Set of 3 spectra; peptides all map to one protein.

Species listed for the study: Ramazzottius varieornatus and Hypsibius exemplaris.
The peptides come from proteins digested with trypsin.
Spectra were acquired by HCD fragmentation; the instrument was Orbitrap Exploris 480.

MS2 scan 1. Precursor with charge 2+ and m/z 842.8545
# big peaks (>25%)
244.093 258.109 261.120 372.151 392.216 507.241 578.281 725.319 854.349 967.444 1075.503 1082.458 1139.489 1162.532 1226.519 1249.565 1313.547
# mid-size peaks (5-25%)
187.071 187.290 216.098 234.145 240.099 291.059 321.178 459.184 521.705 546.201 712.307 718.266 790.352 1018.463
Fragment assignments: 234.145 y2, 321.178 y3, 392.216 y4, 507.241 y5, 578.281 y6, 725.319 y7, 854.349 y8, 967.444 y9, 1082.458 y10, 1139.489 y11, 1226.519 y12, 1313.547 y13, 244.093 b3, 372.151 b4, 459.184 b5, 718.266 b8, 1018.463 y10-CH4SO, 712.307 y14-H2O 2+, 216.098 a3, 187.071 internal-GE, 240.099 internal-EQ-H2O, 258.109 internal-EQ
Putative peptide: GGEQSSGDIEM(+15.99)ADASSK (confidence 99%)

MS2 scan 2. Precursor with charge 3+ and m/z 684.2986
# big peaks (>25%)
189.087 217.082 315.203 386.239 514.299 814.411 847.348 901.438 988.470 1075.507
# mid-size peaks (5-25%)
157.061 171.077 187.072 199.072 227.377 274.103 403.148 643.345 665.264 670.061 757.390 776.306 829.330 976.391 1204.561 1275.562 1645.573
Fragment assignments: 315.203 y3, 386.239 y4, 514.299 y6, 643.345 y7, 757.390 y8, 814.411 y9, 901.438 y10, 988.470 y11, 1075.507 y12, 1204.561 y13, 1275.562 y14, 217.082 b2, 274.103 b3, 403.148 b4, 776.306 b8, 847.348 b9, 976.391 b10, 199.072 b2-H2O, 829.330 b9-H2O, 189.087 a2, 187.072 internal-EG
Putative peptide: SEGETSGQAESSSGNEGAAPAK (confidence 99%)

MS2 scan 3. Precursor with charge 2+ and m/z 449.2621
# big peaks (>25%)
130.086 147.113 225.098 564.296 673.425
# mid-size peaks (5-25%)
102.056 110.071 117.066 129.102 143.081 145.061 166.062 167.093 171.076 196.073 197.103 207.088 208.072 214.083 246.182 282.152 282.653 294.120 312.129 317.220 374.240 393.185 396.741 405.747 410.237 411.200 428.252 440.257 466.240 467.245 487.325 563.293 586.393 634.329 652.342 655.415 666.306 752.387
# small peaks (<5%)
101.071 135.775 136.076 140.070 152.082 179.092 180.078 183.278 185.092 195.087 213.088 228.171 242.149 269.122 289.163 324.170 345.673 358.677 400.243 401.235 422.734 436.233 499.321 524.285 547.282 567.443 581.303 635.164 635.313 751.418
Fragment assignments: 147.113 y1, 246.182 y2, 317.220 y3, 374.240 y4, 487.325 y5, 586.393 y6, 673.425 y7, 405.747 y8 2+, 225.098 b2, 312.129 b3, 411.200 b4, 524.285 b5, 581.303 b6, 652.342 b7, 751.418 b8, 129.102 y1-H2O, 130.086 y1-NH3, 228.171 y2-H2O, 655.415 y7-H2O, 396.741 y8-H2O 2+, 207.088 b2-H2O, 294.120 b3-H2O, 393.185 b4-H2O, 563.293 b6-H2O, 282.152 b6-H2O 2+, 634.329 b7-H2O, 197.103 a2, 440.257 parent-H2O 2+, 242.149 internal-IGA, 324.170 internal-HSV, 110.071 Imm-H
Putative peptide: SHSVIGAVK (confidence 99%)

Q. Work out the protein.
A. Damage suppressor protein (Dsup, P0DOW4, Ramazzottius varieornatus).

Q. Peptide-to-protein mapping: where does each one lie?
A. SHSVIGAVK (141-149), SEGETSGQAESSSGNEGAAPAK (242-263), GGEQSSGDIEMADASSK (300-316).

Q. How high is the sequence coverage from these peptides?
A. The peptides include 48 of the 445 residues of the protein (11%).